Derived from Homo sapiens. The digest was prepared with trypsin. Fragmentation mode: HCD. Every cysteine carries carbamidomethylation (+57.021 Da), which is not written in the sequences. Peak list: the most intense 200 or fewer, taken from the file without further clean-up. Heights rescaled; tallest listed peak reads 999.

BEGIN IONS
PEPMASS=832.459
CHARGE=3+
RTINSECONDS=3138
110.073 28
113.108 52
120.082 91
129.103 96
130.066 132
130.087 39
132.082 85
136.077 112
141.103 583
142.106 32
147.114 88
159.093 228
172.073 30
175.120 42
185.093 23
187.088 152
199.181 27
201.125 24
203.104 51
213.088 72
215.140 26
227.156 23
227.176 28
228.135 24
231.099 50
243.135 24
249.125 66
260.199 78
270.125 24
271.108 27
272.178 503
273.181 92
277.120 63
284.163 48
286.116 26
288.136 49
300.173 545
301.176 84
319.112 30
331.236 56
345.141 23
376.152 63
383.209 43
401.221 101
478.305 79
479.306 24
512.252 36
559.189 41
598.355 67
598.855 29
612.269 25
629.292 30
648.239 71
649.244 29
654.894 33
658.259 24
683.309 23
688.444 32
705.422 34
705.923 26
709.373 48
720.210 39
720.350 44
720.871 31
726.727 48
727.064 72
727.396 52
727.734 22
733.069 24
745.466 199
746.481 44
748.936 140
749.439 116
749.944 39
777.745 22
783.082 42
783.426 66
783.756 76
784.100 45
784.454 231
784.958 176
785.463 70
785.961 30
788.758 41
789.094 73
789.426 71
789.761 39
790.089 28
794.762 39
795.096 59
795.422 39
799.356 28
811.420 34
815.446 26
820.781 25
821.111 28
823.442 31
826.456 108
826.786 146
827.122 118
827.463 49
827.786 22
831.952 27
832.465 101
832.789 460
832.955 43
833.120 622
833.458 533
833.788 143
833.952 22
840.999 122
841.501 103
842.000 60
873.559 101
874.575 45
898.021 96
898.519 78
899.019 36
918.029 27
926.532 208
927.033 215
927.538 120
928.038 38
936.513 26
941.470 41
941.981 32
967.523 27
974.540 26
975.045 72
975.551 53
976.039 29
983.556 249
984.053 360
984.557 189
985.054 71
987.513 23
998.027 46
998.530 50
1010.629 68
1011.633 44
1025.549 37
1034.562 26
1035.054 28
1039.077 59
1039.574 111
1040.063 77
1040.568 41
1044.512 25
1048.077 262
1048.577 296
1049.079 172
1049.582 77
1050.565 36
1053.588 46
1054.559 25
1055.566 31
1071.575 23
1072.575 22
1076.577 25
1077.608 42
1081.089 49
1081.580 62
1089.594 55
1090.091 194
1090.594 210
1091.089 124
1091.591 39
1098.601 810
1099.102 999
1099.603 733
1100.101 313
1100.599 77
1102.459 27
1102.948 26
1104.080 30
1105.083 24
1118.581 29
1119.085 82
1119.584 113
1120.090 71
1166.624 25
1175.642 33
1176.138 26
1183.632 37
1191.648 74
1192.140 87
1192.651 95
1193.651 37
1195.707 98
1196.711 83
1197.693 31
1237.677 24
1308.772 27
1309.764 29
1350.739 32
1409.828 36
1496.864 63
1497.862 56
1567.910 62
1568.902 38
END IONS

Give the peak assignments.
147.114 y1 +K | 260.199 y2 +L | 331.236 y3 +A | 478.305 y4 +F | 688.444 y6 +PI | 745.466 y7 +G | 873.559 y8 +K | 1010.629 y9 +H | 1195.707 y11 +GQ | 598.355 y11²⁺ | 654.894 y12²⁺ +L | 1409.828 y13 +T | 705.422 y13²⁺ | 1496.864 y14 +S | 748.936 y14²⁺ | 1567.910 y15 +A | 784.454 y15²⁺ | 840.999 y16²⁺ +L | 898.021 y17²⁺ +N | 926.532 y18²⁺ +G | 983.556 y19²⁺ +N | 1048.077 y20²⁺ +E | 1098.601 y21²⁺ +T | 1191.648 y22²⁺ +W | 794.762 y22³⁺ | 300.173 b2 +IW | 401.221 b3 +T | 1118.581 b21²⁺ | 129.103 y1-H2O | 130.087 y1-NH3 | 974.540 y19-H2O²⁺ | 975.045 y19-NH3²⁺ | 1039.077 y20-H2O²⁺ | 1089.594 y21-H2O²⁺ | 1090.091 y21-NH3²⁺ | 383.209 b3-H2O | 512.252 b4-H2O | 1166.624 b22-NH3²⁺ | 272.178 a2 | 826.456 precursor-H2O³⁺ | 172.073 NG internal | 203.104 TE-CO internal | 213.088 TE-H2O internal | 215.140 TL internal | 228.135 NL internal | 231.099 TE internal | 270.125 WT-H2O internal | 286.116 NGN internal | 288.136 WT internal | 345.141 TEN internal | 110.073 immonium H | 120.082 immonium F | 159.093 immonium W | 273.181 a2 isotope | 301.176 b2 isotope | 479.306 y4 isotope | 598.855 y11²⁺ isotope | 705.923 y13²⁺ isotope | 749.439 y14²⁺ isotope | 749.944 y14²⁺ 2nd isotope | 784.958 y15²⁺ isotope | 785.463 y15²⁺ 2nd isotope | 785.961 y15²⁺ 3rd isotope | 795.096 y22³⁺ isotope | 826.786 precursor-H2O³⁺ isotope | 827.122 precursor-H2O³⁺ 2nd isotope | 827.463 precursor-H2O³⁺ 3rd isotope | 841.501 y16²⁺ isotope | 842.000 y16²⁺ 2nd isotope | 898.519 y17²⁺ isotope | 899.019 y17²⁺ 2nd isotope | 927.033 y18²⁺ isotope | 927.538 y18²⁺ 2nd isotope | 928.038 y18²⁺ 3rd isotope | 975.551 y19-NH3²⁺ isotope | 984.053 y19²⁺ isotope | 984.557 y19²⁺ 2nd isotope | 985.054 y19²⁺ 3rd isotope | 1011.633 y9 isotope | 1039.574 y20-H2O²⁺ isotope | 1048.577 y20²⁺ isotope | 1049.079 y20²⁺ 2nd isotope | 1049.582 y20²⁺ 3rd isotope | 1090.594 y21-NH3²⁺ isotope | 1091.089 y21-NH3²⁺ 2nd isotope | 1091.591 y21-NH3²⁺ 3rd isotope | 1099.102 y21²⁺ isotope | 1099.603 y21²⁺ 2nd isotope | 1100.101 y21²⁺ 3rd isotope | 1192.140 y22²⁺ isotope | 1192.651 y22²⁺ 2nd isotope | 1196.711 y11 isotope | 1497.862 y14 isotope | 1568.902 y15 isotope

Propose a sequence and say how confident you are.
1) IWTENGNLASTLGQHKGPIFALK: confident